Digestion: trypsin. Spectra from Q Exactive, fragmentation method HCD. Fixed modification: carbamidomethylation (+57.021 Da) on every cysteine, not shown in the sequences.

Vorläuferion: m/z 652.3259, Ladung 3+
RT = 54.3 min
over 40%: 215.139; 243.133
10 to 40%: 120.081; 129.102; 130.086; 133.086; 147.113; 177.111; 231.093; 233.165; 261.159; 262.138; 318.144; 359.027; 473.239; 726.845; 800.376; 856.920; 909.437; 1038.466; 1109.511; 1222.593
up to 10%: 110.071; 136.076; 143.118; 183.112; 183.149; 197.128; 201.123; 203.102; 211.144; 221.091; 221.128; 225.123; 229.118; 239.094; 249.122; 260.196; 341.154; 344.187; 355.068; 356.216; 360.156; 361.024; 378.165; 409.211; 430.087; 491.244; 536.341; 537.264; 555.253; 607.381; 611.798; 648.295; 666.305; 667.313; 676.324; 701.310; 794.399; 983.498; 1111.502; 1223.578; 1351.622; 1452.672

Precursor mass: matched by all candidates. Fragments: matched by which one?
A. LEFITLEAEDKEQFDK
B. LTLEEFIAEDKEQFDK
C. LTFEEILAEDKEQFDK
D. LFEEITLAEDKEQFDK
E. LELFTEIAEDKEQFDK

LELFTEIAEDKEQFDK, listed as E. b and y ions matched in the spectrum: 16 for A, 13 for B, 14 for C, 13 for D and 20 for E.

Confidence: 0.99
Peak assignments:
120.081,Imm-F
129.102,y1-H2O
130.086,y1-NH3
147.113,y1
215.139,a2
221.128,FT-CO internal
225.123,b2-H2O
233.165,LF-CO internal
243.133,b2
249.122,FT internal
261.159,LF internal
262.138,y2
356.216,b3
360.156,FTE-H2O internal
378.165,FTE internal
409.211,y3
491.244,ELFT internal
537.264,y4
555.253,y9++
611.798,y10++
648.295,y5-H2O
666.305,y5
667.313,y11-H2O++
676.324,y11++
726.845,y12++
794.399,y6
800.376,y13++
856.920,y14++
909.437,y7
1038.466,y8
1109.511,y9
1222.593,y10
1351.622,y11
1452.672,y12